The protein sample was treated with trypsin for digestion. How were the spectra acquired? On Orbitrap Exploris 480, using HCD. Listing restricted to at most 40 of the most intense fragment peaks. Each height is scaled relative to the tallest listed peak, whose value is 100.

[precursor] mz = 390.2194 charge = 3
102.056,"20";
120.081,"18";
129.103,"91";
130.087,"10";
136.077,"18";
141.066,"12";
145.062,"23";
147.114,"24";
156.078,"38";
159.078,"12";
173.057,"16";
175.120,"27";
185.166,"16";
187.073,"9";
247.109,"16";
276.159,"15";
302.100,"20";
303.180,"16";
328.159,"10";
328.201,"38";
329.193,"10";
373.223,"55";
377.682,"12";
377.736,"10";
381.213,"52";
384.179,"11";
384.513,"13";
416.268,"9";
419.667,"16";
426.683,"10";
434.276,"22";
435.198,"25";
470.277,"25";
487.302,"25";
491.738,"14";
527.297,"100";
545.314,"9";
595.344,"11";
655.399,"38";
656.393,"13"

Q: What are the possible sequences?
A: DGELVKGPPTR, 0.99

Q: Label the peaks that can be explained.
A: 102.056 (imm. E) | 145.062 (a2) | 159.078 (int. GE-CO) | 173.057 (b2) | 175.120 (y1) | 187.073 (int. GE) | 302.100 (b3) | 328.201 (y6++) | 373.223 (y3) | 377.736 (y7++) | 434.276 (y8++) | 470.277 (y4) | 527.297 (y5) | 655.399 (y6)

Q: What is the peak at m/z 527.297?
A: The ion y5 accounts for m/z 527.297: the last 5 residues (GPPTR), charge 1+.